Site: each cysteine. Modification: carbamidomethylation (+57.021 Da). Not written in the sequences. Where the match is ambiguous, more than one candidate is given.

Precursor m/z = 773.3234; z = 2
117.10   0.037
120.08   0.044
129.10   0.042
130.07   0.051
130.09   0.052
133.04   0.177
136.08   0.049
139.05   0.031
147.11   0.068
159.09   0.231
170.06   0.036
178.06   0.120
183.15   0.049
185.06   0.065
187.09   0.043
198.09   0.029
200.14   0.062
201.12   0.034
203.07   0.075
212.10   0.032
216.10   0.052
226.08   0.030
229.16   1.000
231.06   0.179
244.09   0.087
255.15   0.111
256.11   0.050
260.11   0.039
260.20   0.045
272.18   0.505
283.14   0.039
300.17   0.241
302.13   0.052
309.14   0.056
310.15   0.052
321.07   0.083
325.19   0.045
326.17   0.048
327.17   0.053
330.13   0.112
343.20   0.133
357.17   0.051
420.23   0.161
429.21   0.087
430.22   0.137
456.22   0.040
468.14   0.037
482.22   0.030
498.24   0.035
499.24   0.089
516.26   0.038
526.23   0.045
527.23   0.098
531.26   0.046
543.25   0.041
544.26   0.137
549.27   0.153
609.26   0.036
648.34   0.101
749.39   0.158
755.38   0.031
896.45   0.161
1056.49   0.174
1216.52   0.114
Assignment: DDVCCFTVECLK
Est. probability: 99%
Modifications: only the fixed ones
Monoisotopic mass: 1544.6309 Da
Cleavages seen: 10 of 11
Neutral mass: 1544.632 Da
Labelled peaks:
m/z 147.11: y1 +K
m/z 260.20: y2 +L
m/z 420.23: y3 +C
m/z 549.27: y4 +E
m/z 648.34: y5 +V
m/z 749.39: y6 +T
m/z 896.45: y7 +F
m/z 1056.49: y8 +C
m/z 1216.52: y9 +C
m/z 231.06: b2 +DD
m/z 330.13: b3 +V
m/z 129.10: y1-H2O
m/z 130.09: y1-NH3
m/z 531.26: y4-H2O
m/z 203.07: a2
m/z 302.13: a3
m/z 468.14: int(CCF)
m/z 120.08: imm F
m/z 133.04: imm C(cam)

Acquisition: For digestion, trypsin was used. The method of fragmentation was HCD.